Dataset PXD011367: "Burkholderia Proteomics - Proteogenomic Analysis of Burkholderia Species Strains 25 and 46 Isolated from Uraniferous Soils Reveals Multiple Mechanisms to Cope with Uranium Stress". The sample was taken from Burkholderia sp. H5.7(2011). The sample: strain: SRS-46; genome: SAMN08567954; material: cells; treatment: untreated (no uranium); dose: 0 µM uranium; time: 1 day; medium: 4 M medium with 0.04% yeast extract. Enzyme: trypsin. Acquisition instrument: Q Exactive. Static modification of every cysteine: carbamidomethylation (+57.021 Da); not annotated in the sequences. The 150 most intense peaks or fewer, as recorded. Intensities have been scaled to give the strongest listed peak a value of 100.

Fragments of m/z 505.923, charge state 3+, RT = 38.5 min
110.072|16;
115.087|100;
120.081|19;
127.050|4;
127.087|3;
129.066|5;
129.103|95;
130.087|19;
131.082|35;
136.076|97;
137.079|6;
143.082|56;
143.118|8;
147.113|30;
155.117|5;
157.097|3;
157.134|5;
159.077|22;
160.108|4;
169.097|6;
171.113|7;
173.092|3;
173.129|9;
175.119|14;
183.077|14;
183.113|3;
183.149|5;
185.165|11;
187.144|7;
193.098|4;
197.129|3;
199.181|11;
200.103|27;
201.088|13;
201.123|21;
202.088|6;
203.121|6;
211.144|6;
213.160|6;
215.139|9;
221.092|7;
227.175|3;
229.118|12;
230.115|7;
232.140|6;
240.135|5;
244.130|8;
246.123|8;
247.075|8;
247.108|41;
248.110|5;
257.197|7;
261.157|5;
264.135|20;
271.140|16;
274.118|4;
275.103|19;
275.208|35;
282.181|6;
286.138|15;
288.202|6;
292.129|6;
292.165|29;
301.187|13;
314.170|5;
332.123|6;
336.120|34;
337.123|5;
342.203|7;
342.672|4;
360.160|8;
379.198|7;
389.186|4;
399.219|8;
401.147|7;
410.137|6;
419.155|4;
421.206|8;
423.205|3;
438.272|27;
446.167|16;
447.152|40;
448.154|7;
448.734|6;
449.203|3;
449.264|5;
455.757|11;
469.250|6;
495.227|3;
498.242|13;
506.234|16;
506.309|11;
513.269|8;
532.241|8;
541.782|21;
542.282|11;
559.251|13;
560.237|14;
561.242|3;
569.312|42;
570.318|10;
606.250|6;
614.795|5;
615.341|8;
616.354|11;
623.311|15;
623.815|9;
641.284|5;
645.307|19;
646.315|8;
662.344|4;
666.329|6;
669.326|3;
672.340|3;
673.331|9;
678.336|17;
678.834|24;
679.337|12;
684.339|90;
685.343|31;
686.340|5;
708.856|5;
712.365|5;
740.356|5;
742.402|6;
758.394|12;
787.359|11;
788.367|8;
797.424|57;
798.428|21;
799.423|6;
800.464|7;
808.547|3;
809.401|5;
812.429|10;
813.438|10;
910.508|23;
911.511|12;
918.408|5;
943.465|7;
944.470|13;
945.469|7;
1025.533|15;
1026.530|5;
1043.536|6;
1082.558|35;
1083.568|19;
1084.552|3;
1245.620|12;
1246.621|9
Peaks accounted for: y1 (147.113), y2 (275.208), y3 (438.272), y4 (569.312), y5 (684.339), y5^2 (342.672), y6 (797.424), y6^2 (399.219), y7 (910.508), y7^2 (455.757), y8 (1025.533), y8^2 (513.269), y9 (1082.558), y9^2 (541.782), y10 (1245.620), y10^2 (623.311), b2 (143.082), b3 (271.140), b6 (606.250), y1-18 (129.103), y1-17 (130.087), y2-18 (257.197), y5-18 (666.329), y10-17^2 (614.795), y11-18^2 (678.336), y11-17^2 (678.834), a2 (115.087), int(YG-28) (193.098), int(LL-28) (199.181), int(AQ) (200.103), int(DL-28) (201.123), int(YG) (221.092), int(LL) (227.175), int(DL) (229.118), int(DM) (247.075), int(QY-28) (264.135), int(GDL) (286.138), int(QY) (292.129), int(YK) (292.165), int(YGD) (336.120), int(DLL) (342.203), int(LDM) (360.160), int(DMY) (410.137), int(MYK) (423.205), int(YGDL) (449.203), imm. Y (136.076), imm. Y+i (137.079), int(YGD)+i (337.123), y9^2+i (542.282), y4+i (570.318), y10^2+i (623.815), y11-17^2+i (679.337), y5+i (685.343), y5+2i (686.340), y6+i (798.428), y7+i (911.511), y8+i (1026.530), y9+i (1083.568), y10+i (1246.621)
Assignment: AAQYGDLLDMYKK
Probability: 99%
Calculated mass: 1514.7439 Da
Cleavages seen: 11 of 12